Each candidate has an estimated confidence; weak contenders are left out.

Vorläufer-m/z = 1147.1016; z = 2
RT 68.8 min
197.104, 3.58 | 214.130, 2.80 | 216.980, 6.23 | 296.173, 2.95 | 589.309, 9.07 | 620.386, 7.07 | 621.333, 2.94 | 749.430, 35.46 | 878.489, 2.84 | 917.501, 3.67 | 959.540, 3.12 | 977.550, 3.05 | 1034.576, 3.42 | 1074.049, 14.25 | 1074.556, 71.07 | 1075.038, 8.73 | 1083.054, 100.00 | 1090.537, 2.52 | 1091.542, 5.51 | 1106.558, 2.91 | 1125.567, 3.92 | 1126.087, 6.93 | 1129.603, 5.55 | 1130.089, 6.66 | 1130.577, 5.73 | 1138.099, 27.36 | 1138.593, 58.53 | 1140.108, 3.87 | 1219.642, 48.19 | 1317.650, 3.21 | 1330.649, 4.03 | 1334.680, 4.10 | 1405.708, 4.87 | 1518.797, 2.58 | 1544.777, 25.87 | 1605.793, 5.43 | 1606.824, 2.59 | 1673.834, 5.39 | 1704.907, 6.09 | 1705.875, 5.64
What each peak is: y5 = 620.386, y6 +E = 749.430, y9 +QND = 1106.558, y10 +L = 1219.642, y11 +D = 1334.680, y12 +A = 1405.708, y13 +L = 1518.797, y15 +VS = 1704.907, b2 +GR = 214.130, b5 +VFE = 589.309, b9 = 959.540, b10 +D = 1074.556, b14 = 1544.777, b15 +E = 1673.834, b19^2+ = 1074.049, y11-NH3 = 1317.650, b2-NH3 = 197.104, b3-NH3 = 296.173, precursor-H2O^2+ = 1138.099, precursor-NH3^2+ = 1138.593
Top candidate: GRVFEVSLADLQNDEVAFRK - 99%
Molecular formula: C101H161N29O32 | Calculated mass: 2292.1862 Da | Precursor mass error: +1.0 ppm | Share of listed intensity explained: 64% | Bond coverage: 10 of 19 | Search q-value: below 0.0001 | Precursor neutral mass: 2292.189 Da

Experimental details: Species sampled: Mus musculus. Sample details: strain: NRAS-mutated mouse melanoma cells; material: cultured melanoma cells; medium: HAM F-12 with 10% fetal bovine serum; extract: anti-ARAF immunoprecipitation, on-bead tryptic digest. Cleavage enzyme: trypsin. The spectra come from Q Exactive HF-X, and fragmentation was by HCD.